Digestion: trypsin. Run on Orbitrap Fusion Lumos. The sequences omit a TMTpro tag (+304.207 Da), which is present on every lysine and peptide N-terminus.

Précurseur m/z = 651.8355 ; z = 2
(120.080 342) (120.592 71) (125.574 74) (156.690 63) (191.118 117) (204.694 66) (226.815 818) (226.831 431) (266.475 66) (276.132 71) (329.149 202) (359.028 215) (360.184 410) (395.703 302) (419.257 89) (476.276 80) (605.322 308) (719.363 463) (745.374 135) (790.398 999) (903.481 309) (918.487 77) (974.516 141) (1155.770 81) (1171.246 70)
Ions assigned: Imm-F 120.08, y2 329.15, b1 419.26, b2 476.28, b3 605.32, b4 719.36, b5 790.40, b6 903.48, b7 974.52
Top hit: NGENALAFY, confident, 99%
Molecular formula: C53[13C]7H88N12[15N]2O18
Calculated monoisotopic mass: 1301.6577 Da
Intensity explained: 49%
Cleavages seen: 7 of 8
Observed mass: 1301.656 Da
Cleavage: one end was not made by the enzyme